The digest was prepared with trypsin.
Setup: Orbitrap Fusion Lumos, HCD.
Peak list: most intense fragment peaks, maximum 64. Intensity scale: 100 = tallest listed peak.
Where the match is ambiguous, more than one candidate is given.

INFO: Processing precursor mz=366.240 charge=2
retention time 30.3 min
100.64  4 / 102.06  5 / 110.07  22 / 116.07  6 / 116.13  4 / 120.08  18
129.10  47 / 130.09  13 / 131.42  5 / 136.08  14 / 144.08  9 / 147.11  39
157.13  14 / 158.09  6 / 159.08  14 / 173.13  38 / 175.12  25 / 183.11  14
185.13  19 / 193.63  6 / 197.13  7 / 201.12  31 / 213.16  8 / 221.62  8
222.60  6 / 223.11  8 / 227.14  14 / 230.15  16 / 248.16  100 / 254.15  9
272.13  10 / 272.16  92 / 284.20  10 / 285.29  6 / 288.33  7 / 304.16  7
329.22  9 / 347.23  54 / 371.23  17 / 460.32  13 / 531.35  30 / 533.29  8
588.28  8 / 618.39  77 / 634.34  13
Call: ISAIVTK
How sure: 0.98
Could also be: nothing close
Modified residues: none
Chemical formula: C33H62N8O10
Calculated monoisotopic mass: 730.4589 Da
Matched intensity: 75%
Bonds covered: 6 of 6
Observed mass: 730.465 Da
Residues the ladder does not order: none
Assigned peaks:
100.64  4 [?] / 102.06  5 [?] / 110.07  22 [?] / 116.07  6 [?] / 116.13  4 [?] / 120.08  18 [?]
129.10  47 [y1-H2O] / 130.09  13 [y1-NH3] / 131.42  5 [?] / 136.08  14 [?] / 144.08  9 [?] / 147.11  39 [y1]
157.13  14 [int. AI-CO] / 158.09  6 [?] / 159.08  14 [int. SA] / 173.13  38 [a2] / 175.12  25 [?] / 183.11  14 [b2-H2O]
185.13  19 [int. AI] / 193.63  6 [?] / 197.13  7 [?] / 201.12  31 [b2] / 213.16  8 [int. IV] / 221.62  8 [?]
222.60  6 [?] / 223.11  8 [?] / 227.14  14 [?] / 230.15  16 [y2-H2O] / 248.16  100 [y2] / 254.15  9 [b3-H2O]
272.13  10 [?] / 272.16  92 [b3] / 284.20  10 [int. AIV] / 285.29  6 [?] / 288.33  7 [?] / 304.16  7 [?]
329.22  9 [y3-H2O] / 347.23  54 [y3] / 371.23  17 [int. SAIV] / 460.32  13 [y4] / 531.35  30 [y5] / 533.29  8 [?]
588.28  8 [?] / 618.39  77 [y6] / 634.34  13 [?]